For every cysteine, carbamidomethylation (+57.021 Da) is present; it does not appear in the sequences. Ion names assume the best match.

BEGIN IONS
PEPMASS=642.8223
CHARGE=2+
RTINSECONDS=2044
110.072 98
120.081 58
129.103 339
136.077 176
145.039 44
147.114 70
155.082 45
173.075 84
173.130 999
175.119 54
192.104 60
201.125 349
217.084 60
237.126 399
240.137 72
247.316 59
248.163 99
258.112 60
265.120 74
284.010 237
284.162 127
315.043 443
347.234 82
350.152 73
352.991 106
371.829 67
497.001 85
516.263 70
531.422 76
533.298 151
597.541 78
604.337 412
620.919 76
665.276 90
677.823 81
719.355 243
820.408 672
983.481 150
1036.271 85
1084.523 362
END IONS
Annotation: 147.114 is y1 +K; 248.163 is y2 +T; 347.234 is y3 +V; 533.298 is y5 +GE; 604.337 is y6 +A; 719.355 is y7 +D; 820.408 is y8 +T; 983.481 is y9 +Y; 1084.523 is y10 +T; 201.125 is b2 +SL; 129.103 is y1-H2O; 516.263 is y5-NH3; 284.162 is b3-H2O; 173.130 is a2; 217.084 is int TD; 237.126 is int TY-CO; 258.112 is int AGE; 265.120 is int TY; 136.077 is Imm-Y
Proposed peptides:
1. SLTYTDAGEVTK, probability 99%
Elemental formula: C55H89N13O22
Monoisotopic mass: 1283.6245 Da
Intensity explained: 70%
Backbone bonds with an ion: 9 of 11
Protein: Tectonic-1 (TCTN1, Q2MV58)
Taxon: Homo sapiens
Measured neutral mass: 1283.630 Da
Residues whose order the peaks leave open: S1-L2, G8-E9

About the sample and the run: The sample was sourced from Homo sapiens. Note that fragmentation was by HCD.